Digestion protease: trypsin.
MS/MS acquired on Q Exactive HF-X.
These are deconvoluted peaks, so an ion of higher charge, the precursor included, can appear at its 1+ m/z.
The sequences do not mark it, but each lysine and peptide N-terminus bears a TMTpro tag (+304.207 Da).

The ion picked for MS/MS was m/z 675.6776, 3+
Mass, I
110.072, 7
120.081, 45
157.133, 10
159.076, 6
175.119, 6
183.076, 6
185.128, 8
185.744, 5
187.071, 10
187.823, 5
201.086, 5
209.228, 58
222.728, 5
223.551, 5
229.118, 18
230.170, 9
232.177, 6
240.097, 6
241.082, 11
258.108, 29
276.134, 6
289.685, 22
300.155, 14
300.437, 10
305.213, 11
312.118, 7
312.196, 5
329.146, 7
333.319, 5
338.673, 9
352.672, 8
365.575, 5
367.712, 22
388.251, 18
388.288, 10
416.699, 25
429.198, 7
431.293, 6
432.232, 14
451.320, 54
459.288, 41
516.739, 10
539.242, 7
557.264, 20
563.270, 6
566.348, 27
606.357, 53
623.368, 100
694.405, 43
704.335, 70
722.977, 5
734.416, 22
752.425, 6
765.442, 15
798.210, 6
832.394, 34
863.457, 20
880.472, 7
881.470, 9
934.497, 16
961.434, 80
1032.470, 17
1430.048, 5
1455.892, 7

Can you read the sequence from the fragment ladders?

Taking the precursor at m/z 675.6776 with its charge of 3+, we get a neutral mass of 2024.011 Da.

y-ion ladder, read starting at the C-terminus, from H2O plus a proton (19.018):
y1 451.320: +432.302 = K(+304.21)
y2 566.348: +115.028 = D
y3 623.368: +57.020 = G
y4 694.405: +71.037 = A
y5 765.442: +71.037 = A
y6 880.472: +115.030 = D
Step from the last y ion to MH+: 1144.55 = an open gap

b fragments, read from the N-terminus, starting with one proton (1.007):
b(n) 557.264: +556.257 = an open gap
b(n) 704.335: +147.071 = F
b(n) 832.394: +128.059 = Q
b(n) 961.434: +129.040 = E
b(n) 1032.470: +71.036 = A

Across the two ladders, b 1032.470 to the complement of y 880.472: 113.08 = L/I

That gives <556.257>FQEALDAAGDK; these steps do not settle the rest. Mass does not tell L from I, so L stands for either.

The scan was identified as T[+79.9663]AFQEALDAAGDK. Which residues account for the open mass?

556.257 Da is [+304.2071]-T[+79.9663]A, whose residues add up to 556.258.
The peptide's calculated mass is 2024.011 Da.

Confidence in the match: almost certain
Assigned peaks: {"y1": 451.320, "y2": 566.348, "y3": 623.368, "y4": 694.405, "y5": 765.442, "y6": 880.472, "b2": 557.264, "b3": 704.335, "b4": 832.394, "b5": 961.434, "b6": 1032.470, "b2-H3PO4": 459.288, "b3-H3PO4": 606.357, "b4-H3PO4": 734.416, "b5-H3PO4": 863.457, "b6-H3PO4": 934.497, "AL-CO internal": 157.133, "DA-CO internal": 159.076, "EA-H2O internal": 183.076, "AL internal": 185.128, "DA internal": 187.071, "EA internal": 201.086, "LD internal": 229.118, "QE-H2O internal": 240.097, "QE internal": 258.108, "FQ internal": 276.134, "ALD internal": 300.155, "QEA internal": 329.146, "EALD internal": 429.198, "imm. F": 120.081, "whole tag": 305.213}